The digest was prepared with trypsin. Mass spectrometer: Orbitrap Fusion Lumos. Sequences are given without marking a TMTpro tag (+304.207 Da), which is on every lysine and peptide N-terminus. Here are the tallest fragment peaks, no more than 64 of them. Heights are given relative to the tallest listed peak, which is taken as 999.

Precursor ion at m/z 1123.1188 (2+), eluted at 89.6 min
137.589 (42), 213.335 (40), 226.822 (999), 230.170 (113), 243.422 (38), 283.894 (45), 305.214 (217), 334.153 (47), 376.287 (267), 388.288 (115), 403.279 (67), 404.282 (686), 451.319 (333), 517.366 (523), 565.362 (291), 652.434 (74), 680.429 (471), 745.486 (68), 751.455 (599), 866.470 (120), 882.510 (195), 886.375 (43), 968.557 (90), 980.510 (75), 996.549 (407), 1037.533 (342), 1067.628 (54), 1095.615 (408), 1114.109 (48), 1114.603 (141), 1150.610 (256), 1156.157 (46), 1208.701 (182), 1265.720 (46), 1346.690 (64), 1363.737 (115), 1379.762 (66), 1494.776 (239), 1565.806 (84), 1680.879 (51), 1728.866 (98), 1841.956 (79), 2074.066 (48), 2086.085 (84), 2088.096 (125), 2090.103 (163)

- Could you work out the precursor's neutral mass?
  From (m/z − 1.00728) × 2 we get 2244.223 Da.

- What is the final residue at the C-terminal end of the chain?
  Lysine (K).

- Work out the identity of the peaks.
  451.319	y1
565.362	y2
866.470	y4
980.510	y5
1037.533	y6
1150.610	y7
1363.737	y9
1565.806	y11
1728.866	y12
1841.956	y13
404.282	b1
517.366	b2
680.429	b3
882.510	b5
996.549	b6
1095.615	b7
1208.701	b8
1265.720	b9
1379.762	b10
1494.776	b11
1680.879	b12
1346.690	y9-NH3
376.287	a1
652.434	a3
968.557	a6
1067.628	a7
1114.109	precursor-H2O++
1114.603	precursor-NH3++
305.214	intact tag

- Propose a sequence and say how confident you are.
  #1 VLYAMNVLGNDWNK (near certain)

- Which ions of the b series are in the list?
  b1, b2, b3, b5, b6, b7, b8, b9, b10, b11 and b12.

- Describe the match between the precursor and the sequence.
  Computed m/z 1123.1184, giving +0.4 ppm error.

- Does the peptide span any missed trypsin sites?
  Zero missed sites.